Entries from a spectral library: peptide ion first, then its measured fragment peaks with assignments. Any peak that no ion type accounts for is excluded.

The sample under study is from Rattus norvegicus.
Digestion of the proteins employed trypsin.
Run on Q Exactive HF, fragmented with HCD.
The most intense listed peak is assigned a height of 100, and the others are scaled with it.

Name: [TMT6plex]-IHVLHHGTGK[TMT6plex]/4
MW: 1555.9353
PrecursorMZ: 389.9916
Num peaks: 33
110.072 100 H immonium
195.088 4 internal HG
223.155 2 internal LH-CO
230.171 23 cleaved tag
240.661 10 b2++
251.151 6 internal LH
275.125 4 internal HH
287.182 3 y4-H2O++
315.261 6 a1
343.255 20 b1
350.219 3 internal HVL
355.710 6 y5-H2O++
364.717 8 y5++
376.276 12 y1
385.490 3 p-H2O++++
385.738 2 p-NH3++++
388.207 3 internal LHH
424.240 2 y6-H2O++
433.244 2 y6++
433.300 20 y2
452.317 3 a2
480.315 30 b2
480.781 2 y7-H2O++
489.791 2 y7++
516.337 2 y3-H2O
534.347 9 y3
539.327 2 y8++
573.356 5 y4-H2O
579.383 6 b3
591.367 19 y4
692.466 11 b4
728.424 3 y5
829.524 2 b5
Estimated confidence: 0.99

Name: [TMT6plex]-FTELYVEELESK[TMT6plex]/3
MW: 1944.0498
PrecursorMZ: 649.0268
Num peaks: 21
102.056 26 E immonium
120.081 37 F immonium
136.076 55 Y immonium
230.170 56 cleaved tag
344.215 9 y4-H2O++
358.162 6 internal VEE
376.276 100 y1
463.308 81 y2
574.344 12 y3-H2O
592.352 71 y3
607.327 21 b3
687.429 6 y4-H2O
705.439 21 y4
720.414 68 b4
834.471 17 y5
883.477 75 b5
945.512 6 y6-H2O
963.531 8 y6
982.548 22 b6
1111.593 16 b7
1240.646 10 b8
Estimated confidence: 0.99

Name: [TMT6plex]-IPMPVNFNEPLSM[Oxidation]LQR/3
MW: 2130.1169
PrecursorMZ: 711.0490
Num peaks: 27
101.071 9 Q immonium
102.055 12 E immonium
104.053 15 M immonium
120.081 58 F immonium
175.119 21 y1
230.171 25 cleaved tag
280.167 11 internal PLS-H2O
298.177 7 internal PLS
303.179 5 y2
311.172 21 internal PVN
315.260 12 a1
340.189 11 internal EPL
343.255 49 b1
430.738 12 y7++
571.349 100 b3
586.328 11 y5-CH4SO
650.331 19 y5
699.420 6 y6-CH4SO
739.471 7 a5
763.414 7 y6
767.471 30 b5
796.470 54 y7-CH4SO
860.469 46 y7
881.515 31 b6
989.513 10 y8
1039.557 11 y9-CH4SO
1103.552 8 y9
Estimated confidence: 0.99

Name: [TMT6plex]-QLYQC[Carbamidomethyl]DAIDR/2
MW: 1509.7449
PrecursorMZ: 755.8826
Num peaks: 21
101.072 13 Q immonium
112.087 10 R-NH3 immonium
136.076 15 Y immonium
158.093 8 y1-NH3
175.119 100 y1
230.171 78 cleaved tag
273.121 10 y2-NH3
330.234 10 a1
358.230 30 b1
443.321 5 a2
471.314 18 b2
474.268 47 y4
634.377 13 b3
747.368 22 p-NH3++
762.444 11 b4
877.382 5 y7
922.462 6 b5
1037.492 29 b6
1108.531 9 b7
1153.535 16 y9
1336.638 17 b9
Estimated confidence: 0.99

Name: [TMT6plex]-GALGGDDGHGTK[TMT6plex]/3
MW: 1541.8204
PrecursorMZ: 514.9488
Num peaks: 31
110.072 100 H immonium
167.093 8 internal GH-CO
195.088 12 internal GH
230.171 28 cleaved tag
287.191 2 b1
310.112 3 internal DGH
327.201 4 y4-H2O++
330.235 2 a2
336.206 18 y4++
355.713 2 y5-H2O++
358.229 8 b2
364.716 11 y5++
376.276 21 y1
413.224 3 y6-H2O++
413.720 2 y6-NH3++
422.231 7 y6++
471.313 8 b3
477.325 19 y2
505.247 9 b9++
508.946 20 p-H2O+++
528.336 4 b4
533.758 5 b10++
534.346 83 y3
536.763 2 y9++
584.280 2 b11++
585.363 3 b5
671.398 4 y4
700.387 18 b6
815.412 29 b7
854.422 2 b8-H2O
872.428 47 b8
Estimated confidence: 0.99